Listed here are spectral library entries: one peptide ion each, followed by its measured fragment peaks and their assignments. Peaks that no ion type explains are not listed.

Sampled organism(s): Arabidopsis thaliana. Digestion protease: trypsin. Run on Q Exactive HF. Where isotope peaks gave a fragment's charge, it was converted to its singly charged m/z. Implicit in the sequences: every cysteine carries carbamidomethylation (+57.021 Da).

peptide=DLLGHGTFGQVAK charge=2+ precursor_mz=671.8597
110.072: 193 <imm. H>
129.102: 321 <y1-H2O>
130.087: 155 <y1-NH3>
147.113: 319 <y1>
200.140: 100 <y2-H2O>
201.123: 518 <a2>
218.150: 466 <y2>
229.118: 552 <b2>
317.218: 143 <y3>
508.289: 197 <a5>
536.282: 175 <b5>
750.415: 106 <y7>
807.438: 692 <y8>
898.450: 139 <b9>
944.495: 808 <y9>
1001.514: 999 <y10>
1026.501: 564 <b10>
1114.603: 659 <y11>
1125.565: 198 <b11>
1227.681: 176 <y12>
Probability correct: 99%

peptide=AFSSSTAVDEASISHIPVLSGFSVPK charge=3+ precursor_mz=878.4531
191.118: 664 <a2>
219.113: 409 <b2>
244.166: 529 <y2>
288.134: 82 <b3-H2O>
306.145: 167 <b3>
375.168: 116 <b4-H2O>
1030.595: 999 <y10>
1143.683: 130 <y11>
1367.770: 203 <y13>
1567.873: 120 <y15>
1638.924: 91 <y16>
1767.960: 141 <y17>
1882.987: 456 <y18>
1982.058: 554 <y19>
2053.099: 480 <y20>
2154.146: 462 <y21>
2241.175: 410 <y22>
2328.201: 482 <y23>
2397.220: 80 <y24-H2O>
2415.240: 861 <y24>
Probability correct: 99%

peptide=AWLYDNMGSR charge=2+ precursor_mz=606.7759
86.097: 223 <imm. L/I>
136.076: 80 <imm. Y>
159.091: 95 <imm. W>
175.119: 66 <y1>
230.129: 398 <a2>
258.124: 999 <b2>
272.175: 52 <WL-CO internal>
300.171: 27 <WL internal>
319.172: 53 <y3>
371.208: 90 <b3>
450.213: 37 <y4>
564.255: 197 <y5>
679.283: 283 <y6>
842.346: 771 <y7>
955.430: 896 <y8>
Probability correct: 99%

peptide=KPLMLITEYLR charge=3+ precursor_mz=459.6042
102.055: 74 <imm. E>
136.076: 151 <imm. Y>
175.119: 247 <y1>
183.149: 57 <PL-CO internal>
203.102: 112 <TE-CO internal>
211.144: 133 <PL internal>
231.097: 100 <TE internal>
288.202: 119 <y2>
339.239: 110 <b3>
341.179: 67 <y5++>
342.184: 132 <PLM internal>
451.266: 540 <y3>
455.268: 110 <PLML internal>
470.279: 270 <b4>
580.309: 466 <y4>
583.363: 999 <b5>
681.356: 950 <y5>
696.446: 257 <b6>
794.437: 69 <y6>
Probability correct: 99%

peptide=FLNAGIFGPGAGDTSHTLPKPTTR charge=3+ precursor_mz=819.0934
175.119: 56 <y1>
186.087: 56 <NA internal>
233.165: 133 <a2>
243.109: 62 <NAG internal>
261.159: 79 <b2>
356.192: 49 <LNAG internal>
375.203: 139 <b3>
474.266: 98 <y4>
486.234: 66 <b5-NH3>
503.262: 68 <b5>
599.318: 57 <b6-NH3>
699.416: 189 <y6>
1238.692: 71 <y11>
1410.739: 120 <y13>
1674.856: 78 <y17-H2O>
1692.865: 730 <y17>
1821.924: 107 <y18-H2O>
1839.931: 999 <y18>
1953.018: 131 <y19>
2010.037: 382 <y20>
2081.076: 152 <y21>
2195.113: 153 <y22>
Probability correct: 99%